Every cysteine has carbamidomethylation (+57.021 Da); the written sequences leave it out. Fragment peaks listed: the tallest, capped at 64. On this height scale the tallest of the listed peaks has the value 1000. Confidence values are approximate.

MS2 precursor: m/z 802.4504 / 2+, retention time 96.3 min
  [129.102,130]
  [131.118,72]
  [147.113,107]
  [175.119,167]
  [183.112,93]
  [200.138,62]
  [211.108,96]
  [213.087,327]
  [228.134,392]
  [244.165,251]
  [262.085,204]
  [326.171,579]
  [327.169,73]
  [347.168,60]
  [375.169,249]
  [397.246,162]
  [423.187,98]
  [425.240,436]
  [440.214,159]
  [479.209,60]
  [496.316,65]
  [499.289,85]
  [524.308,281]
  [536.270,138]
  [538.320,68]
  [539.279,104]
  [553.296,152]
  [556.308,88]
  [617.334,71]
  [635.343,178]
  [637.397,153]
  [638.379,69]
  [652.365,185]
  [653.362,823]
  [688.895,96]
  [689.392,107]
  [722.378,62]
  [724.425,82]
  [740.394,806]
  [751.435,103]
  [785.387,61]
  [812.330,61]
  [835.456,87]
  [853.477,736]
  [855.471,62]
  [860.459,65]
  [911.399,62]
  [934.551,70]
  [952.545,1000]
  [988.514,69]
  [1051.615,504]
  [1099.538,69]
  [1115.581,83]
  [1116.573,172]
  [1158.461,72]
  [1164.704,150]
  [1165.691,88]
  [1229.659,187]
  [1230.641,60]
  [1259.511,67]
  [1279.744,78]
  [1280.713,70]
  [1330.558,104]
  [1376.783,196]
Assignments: y1 = 147.11, y2 = 244.17, y5 = 499.29, y6 = 556.31, y7 = 653.36, y8 = 740.39, y9 = 853.48, y10 = 952.55, y11 = 1051.62, y12 = 1164.70, y14 = 1376.78, y14^2+ = 688.90, b2 = 228.13, b4 = 440.21, b5 = 553.30, b6 = 652.37, b7 = 751.44, y1-H2O = 129.10, y6-NH3 = 539.28, y8-H2O = 722.38, b2-NH3 = 211.11, b4-NH3 = 423.19, b5-NH3 = 536.27, b6-NH3 = 635.34, a2 = 200.14, int. PD = 213.09, int. PDL = 326.17, int. VLSP = 397.25, int. PDLV = 425.24, int. PDLVV = 524.31, int. PDLVVL = 637.40, y14^2+ isotope = 689.39
Peptide: LNPDLVVLSPGPGTPK
P(correct): 0.90
Calculated monoisotopic mass: 1602.8981 Da; Precursor error: -7.4 ppm; Matched intensity: 75%; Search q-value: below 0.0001; Observed mass: 1602.886 Da; Order not fixed by the main ion series: L1-N2, P3-D4, P12-T14

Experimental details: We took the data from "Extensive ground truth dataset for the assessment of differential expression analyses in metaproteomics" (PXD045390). Enzyme used for proteolysis: trypsin. Peptides were fragmented with HCD and the spectra were recorded on Orbitrap Exploris 480.